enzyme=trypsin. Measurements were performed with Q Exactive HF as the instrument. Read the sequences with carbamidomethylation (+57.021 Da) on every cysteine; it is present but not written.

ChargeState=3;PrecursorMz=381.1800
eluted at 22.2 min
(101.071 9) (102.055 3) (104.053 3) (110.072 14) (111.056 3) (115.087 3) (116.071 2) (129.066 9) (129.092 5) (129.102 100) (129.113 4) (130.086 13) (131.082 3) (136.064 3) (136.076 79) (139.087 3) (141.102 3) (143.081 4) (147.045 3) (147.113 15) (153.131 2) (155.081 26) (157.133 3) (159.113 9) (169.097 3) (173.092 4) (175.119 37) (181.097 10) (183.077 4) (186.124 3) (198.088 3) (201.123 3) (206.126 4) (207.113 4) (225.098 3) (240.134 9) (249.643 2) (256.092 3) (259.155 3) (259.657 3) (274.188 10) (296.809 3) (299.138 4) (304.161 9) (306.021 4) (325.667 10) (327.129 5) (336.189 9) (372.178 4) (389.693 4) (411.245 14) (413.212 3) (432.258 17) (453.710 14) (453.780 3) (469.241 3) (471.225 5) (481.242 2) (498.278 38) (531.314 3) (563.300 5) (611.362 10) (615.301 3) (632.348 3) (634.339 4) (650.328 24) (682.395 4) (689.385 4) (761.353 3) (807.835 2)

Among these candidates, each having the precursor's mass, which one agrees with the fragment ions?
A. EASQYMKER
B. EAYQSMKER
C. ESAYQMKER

EAYQSMKER (B). Looking at matched b and y ions, we get 5 for A, 8 for B and 4 for C.

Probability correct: 90%
What each peak is: imm. Q 101.071, a1 102.055, imm. M 104.053, imm. R 129.113, imm. Y 136.076, a2 173.092, y1 175.119, b2-H2O 183.077, y2 304.161, y5++ 325.667, y6++ 389.693, y3 432.258, y7++ 471.225, y4 563.300, y5 650.328, y6-NH3 761.353
Likely interfering peptide: GKEGSALSHVR, charge 3, m/z 380.88; its peaks: b2 186.124, y2 274.188, y3 411.245, y4 498.278, y5 611.362, y6 682.395